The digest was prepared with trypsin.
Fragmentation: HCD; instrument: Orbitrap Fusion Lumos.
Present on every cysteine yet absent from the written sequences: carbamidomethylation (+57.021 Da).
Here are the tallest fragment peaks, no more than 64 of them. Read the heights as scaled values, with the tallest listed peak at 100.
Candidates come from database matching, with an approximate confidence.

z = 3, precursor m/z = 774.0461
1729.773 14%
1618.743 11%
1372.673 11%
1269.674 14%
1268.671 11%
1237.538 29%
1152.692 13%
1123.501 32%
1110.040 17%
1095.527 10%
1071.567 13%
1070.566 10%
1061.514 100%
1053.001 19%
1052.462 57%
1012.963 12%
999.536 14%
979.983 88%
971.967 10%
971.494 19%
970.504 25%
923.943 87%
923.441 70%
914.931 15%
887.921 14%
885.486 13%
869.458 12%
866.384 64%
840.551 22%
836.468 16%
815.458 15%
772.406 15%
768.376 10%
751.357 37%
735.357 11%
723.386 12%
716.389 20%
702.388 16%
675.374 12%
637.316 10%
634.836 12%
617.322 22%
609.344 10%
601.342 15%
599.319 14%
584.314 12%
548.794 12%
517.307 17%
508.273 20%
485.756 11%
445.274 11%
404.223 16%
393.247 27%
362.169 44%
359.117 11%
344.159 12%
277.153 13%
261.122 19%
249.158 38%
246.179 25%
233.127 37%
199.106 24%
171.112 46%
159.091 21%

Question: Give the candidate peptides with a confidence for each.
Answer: TPYIARPGNINAWDNEDFVK (near certain, 99%)

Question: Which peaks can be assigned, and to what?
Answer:
  1061.514 y18++
  979.983 y17++
  923.943 y16++ isotope
  923.441 y16++
  866.384 y7
  1052.462 y8
  171.112 a2
  362.169 b3
  249.158 internal-YI-CO
  751.357 y6
  233.127 internal-PY-CO
  1123.501 y9
  1237.538 y10
  393.247 y3
  246.179 y2
  970.504 b9
  199.106 b2
  159.091 immonium W
  508.273 y4
  1053.001 y18-NH3++
  261.122 internal-PY
  1110.040 y19++
  702.388 b6
  914.931 y16-NH3++
  601.342 internal-PYIAR
  887.921 y15++
  599.319 b11++
  1269.674 b12 isotope
  277.153 internal-YI
  634.836 b12++
  344.159 b3-H2O
  485.756 b9++
  1618.743 y14
  1268.671 b12
  359.117 internal-DNE
  637.316 y5
  768.376 p-NH3+++

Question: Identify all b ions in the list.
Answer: b2, b3, b6, b9, b11 and b12.

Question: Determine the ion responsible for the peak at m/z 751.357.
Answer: The ion y6 accounts for m/z 751.357: the last 6 residues (NEDFVK), charge 1+.